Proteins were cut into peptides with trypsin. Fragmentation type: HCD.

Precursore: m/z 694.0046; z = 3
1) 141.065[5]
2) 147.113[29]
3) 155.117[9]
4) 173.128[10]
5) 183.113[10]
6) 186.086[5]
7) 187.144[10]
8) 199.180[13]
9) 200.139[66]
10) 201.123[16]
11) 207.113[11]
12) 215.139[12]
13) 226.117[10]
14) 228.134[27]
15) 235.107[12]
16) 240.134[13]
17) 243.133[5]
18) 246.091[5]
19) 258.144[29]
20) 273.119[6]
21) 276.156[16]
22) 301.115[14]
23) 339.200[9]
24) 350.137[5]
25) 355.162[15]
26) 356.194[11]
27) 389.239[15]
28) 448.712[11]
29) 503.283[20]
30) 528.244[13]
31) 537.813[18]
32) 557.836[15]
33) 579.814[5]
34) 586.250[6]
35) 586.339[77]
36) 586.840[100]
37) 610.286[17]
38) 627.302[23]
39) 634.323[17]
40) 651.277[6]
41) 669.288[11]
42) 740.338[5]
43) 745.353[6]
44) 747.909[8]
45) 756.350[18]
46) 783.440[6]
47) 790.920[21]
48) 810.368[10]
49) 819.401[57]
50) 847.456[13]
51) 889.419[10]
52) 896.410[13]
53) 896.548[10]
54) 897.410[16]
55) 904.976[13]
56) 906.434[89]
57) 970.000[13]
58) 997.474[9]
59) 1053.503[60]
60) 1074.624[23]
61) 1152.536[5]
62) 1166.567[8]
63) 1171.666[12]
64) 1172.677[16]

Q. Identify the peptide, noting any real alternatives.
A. NIQGDVEASLFSGQMNIEK - very strong

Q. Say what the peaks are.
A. 147.113 y1 +K | 276.156 y2 +E | 389.239 y3 +I | 503.283 y4 +N | 634.323 y5 +M | 819.401 y7 +GQ | 906.434 y8 +S | 1053.503 y9 +F | 228.134 b2 +NI | 356.194 b3 +Q | 528.244 b5 +GD | 627.302 b6 +V | 756.350 b7 +E | 258.144 y2-H2O | 745.353 y6-NH3 | 610.286 b6-NH3 | 810.368 b8-NH3 | 896.410 b9-H2O | 200.139 a2 | 173.128 int. SL-CO | 183.113 int. SL-H2O | 186.086 int. QG | 201.123 int. SL | 207.113 int. FS-CO | 215.139 int. IE-CO | 235.107 int. FS | 243.133 int. IE | 246.091 int. MN | 273.119 int. SGQ | 301.115 int. QGD